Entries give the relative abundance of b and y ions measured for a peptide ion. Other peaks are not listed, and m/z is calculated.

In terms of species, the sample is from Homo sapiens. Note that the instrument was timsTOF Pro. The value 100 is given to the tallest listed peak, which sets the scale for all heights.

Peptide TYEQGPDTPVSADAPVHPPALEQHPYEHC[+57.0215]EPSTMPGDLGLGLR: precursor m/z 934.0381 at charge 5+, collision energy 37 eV
265.118	86	b2+
394.161	81	b3+
449.261	62	y9++
514.781	74	y10++
515.330	58	y5+
522.219	36	b4+
579.241	37	b5+
657.348	74	y13++
721.869	13	y14++
743.441	57	y7+
800.462	54	y8+
883.405	67	b17++
892.368	45	b8+
897.515	100	y9+
934.935	51	y17++
1064.993	57	y19++
1129.603	19	y11+
1137.040	53	b22++

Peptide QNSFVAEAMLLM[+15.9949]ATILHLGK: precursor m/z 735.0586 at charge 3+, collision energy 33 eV
243.109	81	b2+
454.277	57	y4+
477.209	57	b4+
556.828	74	y10++
576.278	36	b5+
680.445	100	y6+
776.357	75	b7+
781.493	38	y7+
814.449	51	y15++
852.530	66	y8+
937.518	17	y17++
981.034	39	y18++
999.566	40	y9+

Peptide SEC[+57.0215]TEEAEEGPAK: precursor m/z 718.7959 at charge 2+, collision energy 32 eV
217.082	100	b2+
218.150	28	y2+
315.203	88	y3+
372.224	52	y4+
377.113	76	b3+
501.267	62	y5+
607.203	44	b5+
630.309	76	y6+
701.346	74	y7+
736.245	19	b6+
807.283	73	b7+
830.389	37	y8+
936.325	35	b8+
959.432	48	y9+
1060.479	79	y10+
1065.368	59	b9+
1220.510	56	y11+

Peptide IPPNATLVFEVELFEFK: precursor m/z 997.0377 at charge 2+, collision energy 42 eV
211.144	61	b2+
493.277	68	b5+
570.292	36	y4+
594.325	24	b6+
683.376	50	y5+
707.409	100	b7+
806.477	91	b8+
812.419	44	y6+
1181.656	45	b11+
1187.598	28	y9+
1286.667	55	y10+

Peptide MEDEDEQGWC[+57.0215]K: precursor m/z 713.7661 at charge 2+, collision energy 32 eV
261.090	45	b2+
307.143	29	y2+
376.117	79	b3+
493.223	34	y3+
505.160	39	b4+
550.244	100	y4+
620.187	33	b5+
678.303	32	y5+
749.229	27	b6+
807.345	22	y6+
877.288	25	b7+
922.372	40	y7+
934.309	10	b8+
1051.415	9	y8+
1120.389	45	b9+
1166.442	66	y9+
1295.484	16	y10+

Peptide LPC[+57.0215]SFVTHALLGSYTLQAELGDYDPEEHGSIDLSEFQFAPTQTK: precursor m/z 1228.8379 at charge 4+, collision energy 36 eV
507.247	100	b9++
574.320	37	y5+
620.331	93	b11++
645.357	43	y6+
773.890	44	b14++
792.425	77	y7+
824.414	57	b15++
880.956	37	b16++
944.985	6	b17++
953.471	50	y17++
980.503	66	b18++
1045.025	60	b19++
1067.552	47	y9+
1101.567	92	b20++
1130.078	33	b21++
1188.553	59	y21++
1239.655	47	b11+
1269.123	26	b23++
1270.085	6	y22++
1283.627	34	y11+
1327.598	55	y23++
1356.109	45	y24++
1396.711	19	y12+

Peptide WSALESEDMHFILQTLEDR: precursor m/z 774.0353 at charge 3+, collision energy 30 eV
274.119	59	b2+
345.156	55	b3+
587.282	50	b5+
633.320	66	y5+
667.280	60	b11++
701.861	59	y11++
723.822	41	b12++
759.375	37	y12++
761.379	30	y6+
867.412	47	y14++
874.463	79	y7+
931.933	66	y15++
988.475	100	y16++
1023.994	95	y17++
1134.615	7	y9+
1333.552	7	b11+

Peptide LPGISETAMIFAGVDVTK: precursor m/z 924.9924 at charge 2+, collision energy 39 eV
268.166	85	b3+
597.324	40	b6+
618.346	100	y6+
689.383	56	y7+
698.372	55	b7+
769.409	35	b8+
836.451	37	y8+
900.450	53	b9+
949.535	74	y9+
1013.534	85	b10+
1080.576	70	y10+
1151.613	68	y11+
1288.661	42	b13+

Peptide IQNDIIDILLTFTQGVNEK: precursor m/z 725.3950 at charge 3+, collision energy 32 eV
546.288	100	y5+
584.304	98	b5+
674.347	50	y6+
775.394	99	y7+
812.415	33	b7+
922.463	62	y8+
925.499	76	b8+
1023.511	85	y9+
1038.583	33	b9+